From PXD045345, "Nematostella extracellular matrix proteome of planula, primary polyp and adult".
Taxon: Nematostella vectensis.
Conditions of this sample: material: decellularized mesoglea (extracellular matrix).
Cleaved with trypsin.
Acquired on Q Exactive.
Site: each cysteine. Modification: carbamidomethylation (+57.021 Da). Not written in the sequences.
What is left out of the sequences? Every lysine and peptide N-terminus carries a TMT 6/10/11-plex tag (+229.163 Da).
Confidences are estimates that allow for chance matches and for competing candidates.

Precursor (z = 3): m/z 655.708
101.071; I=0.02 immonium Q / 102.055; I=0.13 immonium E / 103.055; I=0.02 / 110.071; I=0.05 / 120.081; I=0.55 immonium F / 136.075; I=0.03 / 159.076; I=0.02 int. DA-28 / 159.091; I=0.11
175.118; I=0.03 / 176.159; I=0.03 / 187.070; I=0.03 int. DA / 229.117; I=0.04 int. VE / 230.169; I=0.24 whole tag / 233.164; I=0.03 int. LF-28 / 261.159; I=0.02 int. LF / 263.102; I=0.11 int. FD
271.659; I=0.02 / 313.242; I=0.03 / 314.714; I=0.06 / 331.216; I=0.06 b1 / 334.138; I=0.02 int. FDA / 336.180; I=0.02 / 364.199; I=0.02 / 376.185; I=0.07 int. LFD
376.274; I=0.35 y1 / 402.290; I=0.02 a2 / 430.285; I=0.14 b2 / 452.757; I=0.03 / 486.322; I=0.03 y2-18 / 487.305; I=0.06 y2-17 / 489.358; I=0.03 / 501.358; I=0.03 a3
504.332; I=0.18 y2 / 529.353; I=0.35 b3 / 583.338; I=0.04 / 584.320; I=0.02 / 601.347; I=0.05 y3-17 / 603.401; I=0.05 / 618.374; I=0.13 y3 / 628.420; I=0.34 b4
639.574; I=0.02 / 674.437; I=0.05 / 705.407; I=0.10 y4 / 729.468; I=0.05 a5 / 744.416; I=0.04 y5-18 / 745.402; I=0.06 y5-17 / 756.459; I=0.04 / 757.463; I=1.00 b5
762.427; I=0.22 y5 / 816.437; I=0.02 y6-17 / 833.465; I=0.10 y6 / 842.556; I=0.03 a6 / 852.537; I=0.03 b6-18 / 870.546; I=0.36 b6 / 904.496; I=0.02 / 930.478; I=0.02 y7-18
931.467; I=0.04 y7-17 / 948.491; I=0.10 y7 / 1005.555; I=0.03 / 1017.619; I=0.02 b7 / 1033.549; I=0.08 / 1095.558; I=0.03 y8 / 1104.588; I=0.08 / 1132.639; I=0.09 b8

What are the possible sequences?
{"TVVVELFDAGSNQK": "99%"}

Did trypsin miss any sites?
No.

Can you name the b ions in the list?
b1, b2, b3, b4, b5, b6, b7 and b8.